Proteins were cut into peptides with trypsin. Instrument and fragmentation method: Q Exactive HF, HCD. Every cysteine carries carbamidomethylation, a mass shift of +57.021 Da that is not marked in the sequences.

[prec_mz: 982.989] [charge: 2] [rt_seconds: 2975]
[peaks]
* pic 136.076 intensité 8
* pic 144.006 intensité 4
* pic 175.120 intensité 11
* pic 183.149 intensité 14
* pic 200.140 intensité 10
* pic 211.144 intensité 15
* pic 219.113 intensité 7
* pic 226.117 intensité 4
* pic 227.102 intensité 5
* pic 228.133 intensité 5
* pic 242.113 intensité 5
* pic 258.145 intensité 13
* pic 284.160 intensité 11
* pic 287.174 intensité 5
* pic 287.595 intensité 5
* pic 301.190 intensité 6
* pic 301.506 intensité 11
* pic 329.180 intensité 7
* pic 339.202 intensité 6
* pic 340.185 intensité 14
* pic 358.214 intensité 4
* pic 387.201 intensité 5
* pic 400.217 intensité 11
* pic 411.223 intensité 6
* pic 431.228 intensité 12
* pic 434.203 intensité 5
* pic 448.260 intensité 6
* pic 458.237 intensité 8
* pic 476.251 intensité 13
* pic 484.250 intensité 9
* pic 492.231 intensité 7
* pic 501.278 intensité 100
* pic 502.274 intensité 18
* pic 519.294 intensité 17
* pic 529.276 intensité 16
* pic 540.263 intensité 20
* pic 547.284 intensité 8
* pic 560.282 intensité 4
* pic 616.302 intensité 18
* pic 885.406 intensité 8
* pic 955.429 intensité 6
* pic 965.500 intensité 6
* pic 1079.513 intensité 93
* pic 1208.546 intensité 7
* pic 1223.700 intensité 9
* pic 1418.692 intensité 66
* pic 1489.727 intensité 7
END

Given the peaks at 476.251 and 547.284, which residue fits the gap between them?
Spacing 71.033 -> alanine (A), residue mass 71.037.

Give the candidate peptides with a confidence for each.
* SGLFAAPIEPPPGDDPQTR (99%)

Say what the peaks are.
501.278 [y4], 1079.513 [y10], 1418.692 [y13], 540.263 [y10 2+], 616.302 [y5], 519.294 [a6], 529.276 [b6-H2O], 211.144 [internal PI], 183.149 [internal PI-CO], 340.185 [internal PIE], 258.145 [b3], 476.251 [b5], 175.120 [y1], 484.250 [y4-NH3], 547.284 [b6], 885.406 [y8], 458.237 [b5-H2O], 1489.727 [y14], 219.113 [internal FA], 1208.546 [y11], 965.500 [b10-H2O], 411.223 [internal APIE], 387.201 [b4-H2O], 227.102 [internal EP], 226.117 [internal PQ]

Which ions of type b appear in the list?
b3, b5 and b6.

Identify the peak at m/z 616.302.
Peak at m/z 616.302, assigned y5: the last 5 residues (DPQTR), charge 1+.

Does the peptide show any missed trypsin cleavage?
No missed sites.

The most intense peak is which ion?
You are looking at y4 at m/z 501.278, which corresponds to the last 4 residues (PQTR), charge 1+.